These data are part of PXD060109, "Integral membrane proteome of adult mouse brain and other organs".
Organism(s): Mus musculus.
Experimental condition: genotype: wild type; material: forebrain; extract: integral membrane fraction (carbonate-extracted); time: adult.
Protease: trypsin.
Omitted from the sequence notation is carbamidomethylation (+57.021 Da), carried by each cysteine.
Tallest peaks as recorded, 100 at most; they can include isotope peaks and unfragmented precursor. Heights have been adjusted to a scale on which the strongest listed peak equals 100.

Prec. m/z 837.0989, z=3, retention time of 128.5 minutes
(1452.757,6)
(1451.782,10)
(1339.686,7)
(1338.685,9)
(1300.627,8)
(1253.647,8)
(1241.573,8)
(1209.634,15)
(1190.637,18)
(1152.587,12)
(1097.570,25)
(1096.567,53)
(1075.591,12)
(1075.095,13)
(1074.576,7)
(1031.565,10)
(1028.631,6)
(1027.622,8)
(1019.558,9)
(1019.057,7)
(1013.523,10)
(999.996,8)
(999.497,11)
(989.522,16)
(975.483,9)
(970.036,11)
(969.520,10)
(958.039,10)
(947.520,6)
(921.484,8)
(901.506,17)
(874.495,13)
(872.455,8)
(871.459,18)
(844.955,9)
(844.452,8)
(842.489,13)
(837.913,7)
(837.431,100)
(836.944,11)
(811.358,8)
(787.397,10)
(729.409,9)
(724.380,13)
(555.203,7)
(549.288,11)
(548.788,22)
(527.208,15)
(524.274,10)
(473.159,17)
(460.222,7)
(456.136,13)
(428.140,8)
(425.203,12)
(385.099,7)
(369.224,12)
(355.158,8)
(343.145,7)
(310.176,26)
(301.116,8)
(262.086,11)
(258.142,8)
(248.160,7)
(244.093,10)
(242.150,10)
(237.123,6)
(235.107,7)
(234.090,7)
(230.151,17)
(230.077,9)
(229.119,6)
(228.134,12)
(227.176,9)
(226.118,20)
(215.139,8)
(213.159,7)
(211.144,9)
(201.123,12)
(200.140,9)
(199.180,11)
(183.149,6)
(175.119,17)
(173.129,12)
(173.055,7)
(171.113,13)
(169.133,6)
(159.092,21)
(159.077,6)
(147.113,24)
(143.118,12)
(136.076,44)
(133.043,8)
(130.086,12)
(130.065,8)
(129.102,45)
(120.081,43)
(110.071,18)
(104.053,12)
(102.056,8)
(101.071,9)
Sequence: GDDNAVTGVTKIELPQFSIVDYK (confidence 0.99)
Elemental formula: C112H177N27O38
Intensity explained: 42%
Bond coverage: 14 of 22
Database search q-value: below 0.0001
Order taken from the database: G1-D2, D3-A5, T7-K11, S18-I19
Ion assignments:
y1: 147.113
y2: 310.176
y3: 425.203
y4: 524.274
y6: 724.380
y7: 871.459
y8: 999.497
y9: 1096.567
y9++: 548.788
y10: 1209.634
y11: 1338.685
y12: 1451.782
y17++: 969.520
y18++: 1019.057
b2: 173.055
b5: 473.159
b13: 1300.627
y1-H2O: 129.102
y1-NH3: 130.086
b4-NH3: 385.099
b5-NH3: 456.136
b6-NH3: 555.203
b9-H2O: 811.358
internal VTG: 258.142
internal DNA: 301.116
internal PQFS: 460.222
immonium Q: 101.071
immonium E: 102.056
immonium F: 120.081
immonium Y: 136.076
y9++ 13C: 549.288
y7 13C: 872.455
y18++ 13C: 1019.558
y9 13C: 1097.570
y11 13C: 1339.686